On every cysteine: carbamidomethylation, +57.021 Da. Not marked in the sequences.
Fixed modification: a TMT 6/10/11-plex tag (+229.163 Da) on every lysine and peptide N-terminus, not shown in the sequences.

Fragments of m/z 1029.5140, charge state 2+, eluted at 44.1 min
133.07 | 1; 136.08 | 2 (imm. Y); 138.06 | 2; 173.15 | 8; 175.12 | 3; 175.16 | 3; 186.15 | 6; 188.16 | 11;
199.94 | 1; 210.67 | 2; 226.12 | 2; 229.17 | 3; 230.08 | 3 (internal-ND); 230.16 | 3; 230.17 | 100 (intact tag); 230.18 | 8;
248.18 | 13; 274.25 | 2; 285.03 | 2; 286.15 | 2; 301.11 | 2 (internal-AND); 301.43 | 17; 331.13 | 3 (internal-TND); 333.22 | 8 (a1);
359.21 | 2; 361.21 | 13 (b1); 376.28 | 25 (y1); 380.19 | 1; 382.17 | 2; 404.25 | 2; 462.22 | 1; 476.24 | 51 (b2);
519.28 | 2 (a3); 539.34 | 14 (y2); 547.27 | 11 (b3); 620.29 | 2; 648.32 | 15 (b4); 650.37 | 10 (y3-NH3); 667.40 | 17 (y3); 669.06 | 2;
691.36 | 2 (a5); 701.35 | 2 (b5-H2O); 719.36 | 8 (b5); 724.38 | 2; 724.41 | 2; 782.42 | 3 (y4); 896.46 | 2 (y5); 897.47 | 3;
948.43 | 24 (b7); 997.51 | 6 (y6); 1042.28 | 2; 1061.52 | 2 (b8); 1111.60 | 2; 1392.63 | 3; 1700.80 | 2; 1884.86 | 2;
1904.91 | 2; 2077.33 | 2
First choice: MDATANDITNDQYK
How sure: 99%
Mods: only the fixed ones
Chemical formula: C81[13C]8H142N20[15N]2O31S
Precursor mass error: -0.3 ppm
Backbone bonds with an ion: 12 of 13
Protein: Protein disulfide-isomerase A4 (Pdia4, P08003)
Protein's organism: Mus musculus

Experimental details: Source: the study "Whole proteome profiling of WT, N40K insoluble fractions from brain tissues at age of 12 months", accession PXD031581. This sample is of Mus musculus origin. Experimental condition: run type: fraction series; material: hippocampus; time: 12 months of age; extract: RIPA-insoluble fraction (8 M urea, 2% SDS); tmt mix: wild type and N40K transgenic; fraction: 32. Protein digestion was performed with trypsin. Spectra were recorded on Q Exactive HF using HCD fragmentation.